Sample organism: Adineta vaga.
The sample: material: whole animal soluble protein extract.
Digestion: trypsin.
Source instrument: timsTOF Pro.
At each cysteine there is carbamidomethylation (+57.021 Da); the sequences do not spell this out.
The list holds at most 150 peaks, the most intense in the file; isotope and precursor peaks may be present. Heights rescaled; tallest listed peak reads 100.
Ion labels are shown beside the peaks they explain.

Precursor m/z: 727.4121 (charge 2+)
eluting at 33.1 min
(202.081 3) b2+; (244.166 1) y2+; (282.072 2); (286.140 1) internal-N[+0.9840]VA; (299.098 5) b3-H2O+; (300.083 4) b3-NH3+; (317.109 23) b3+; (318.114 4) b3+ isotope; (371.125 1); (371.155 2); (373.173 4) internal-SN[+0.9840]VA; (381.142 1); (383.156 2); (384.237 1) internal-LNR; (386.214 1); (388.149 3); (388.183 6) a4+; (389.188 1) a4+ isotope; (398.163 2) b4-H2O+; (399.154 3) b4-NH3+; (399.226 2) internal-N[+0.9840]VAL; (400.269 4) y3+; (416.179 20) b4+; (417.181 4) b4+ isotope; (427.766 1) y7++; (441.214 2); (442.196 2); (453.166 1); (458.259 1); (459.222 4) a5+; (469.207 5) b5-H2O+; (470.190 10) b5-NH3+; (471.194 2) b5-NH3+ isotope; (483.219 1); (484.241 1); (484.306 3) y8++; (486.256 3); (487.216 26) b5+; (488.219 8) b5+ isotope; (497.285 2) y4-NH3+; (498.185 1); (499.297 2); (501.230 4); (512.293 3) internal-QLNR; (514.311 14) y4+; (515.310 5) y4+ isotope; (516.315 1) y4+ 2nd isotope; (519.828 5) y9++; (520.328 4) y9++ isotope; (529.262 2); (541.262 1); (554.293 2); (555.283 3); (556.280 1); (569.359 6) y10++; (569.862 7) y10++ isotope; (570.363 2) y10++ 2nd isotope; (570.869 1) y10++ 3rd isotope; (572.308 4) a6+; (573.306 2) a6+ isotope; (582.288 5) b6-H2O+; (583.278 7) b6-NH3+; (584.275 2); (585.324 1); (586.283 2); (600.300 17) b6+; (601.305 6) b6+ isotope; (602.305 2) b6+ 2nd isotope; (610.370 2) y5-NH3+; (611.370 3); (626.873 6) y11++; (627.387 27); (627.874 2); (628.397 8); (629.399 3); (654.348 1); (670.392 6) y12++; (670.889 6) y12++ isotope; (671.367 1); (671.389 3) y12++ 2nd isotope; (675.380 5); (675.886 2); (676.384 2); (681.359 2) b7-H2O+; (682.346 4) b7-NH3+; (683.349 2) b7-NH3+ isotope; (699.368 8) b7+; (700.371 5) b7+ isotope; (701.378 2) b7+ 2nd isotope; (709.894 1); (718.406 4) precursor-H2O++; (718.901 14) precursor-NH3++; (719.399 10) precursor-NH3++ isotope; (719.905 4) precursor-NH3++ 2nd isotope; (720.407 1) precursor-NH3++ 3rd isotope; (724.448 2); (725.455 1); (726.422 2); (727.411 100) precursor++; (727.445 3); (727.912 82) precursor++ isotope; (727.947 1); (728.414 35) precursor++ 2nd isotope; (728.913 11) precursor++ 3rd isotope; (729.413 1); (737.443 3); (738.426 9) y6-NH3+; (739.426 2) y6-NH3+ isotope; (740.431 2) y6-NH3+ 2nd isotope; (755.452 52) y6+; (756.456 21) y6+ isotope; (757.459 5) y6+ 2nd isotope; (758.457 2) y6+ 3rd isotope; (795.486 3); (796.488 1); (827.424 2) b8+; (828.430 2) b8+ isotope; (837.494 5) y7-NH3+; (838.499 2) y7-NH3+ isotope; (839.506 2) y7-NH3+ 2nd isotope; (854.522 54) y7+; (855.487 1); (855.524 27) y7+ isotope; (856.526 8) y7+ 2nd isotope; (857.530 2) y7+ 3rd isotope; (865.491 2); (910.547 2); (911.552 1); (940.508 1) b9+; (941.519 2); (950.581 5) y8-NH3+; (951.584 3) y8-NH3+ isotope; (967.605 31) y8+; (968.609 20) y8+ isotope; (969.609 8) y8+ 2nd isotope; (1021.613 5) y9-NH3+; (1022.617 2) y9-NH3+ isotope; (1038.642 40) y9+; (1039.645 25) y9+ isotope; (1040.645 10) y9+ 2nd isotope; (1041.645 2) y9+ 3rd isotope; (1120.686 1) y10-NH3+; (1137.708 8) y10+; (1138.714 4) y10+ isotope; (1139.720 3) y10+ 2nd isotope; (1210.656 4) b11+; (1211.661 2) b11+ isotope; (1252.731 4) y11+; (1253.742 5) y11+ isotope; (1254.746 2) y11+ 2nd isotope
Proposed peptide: NSN[+0.9840]VALVQLNRPK, 0.50 / NSN[+0.9840]VALVQINRPK, 0.50
The sequence fits with Ile and with Leu.
Precursor neutral mass: 1452.810 Da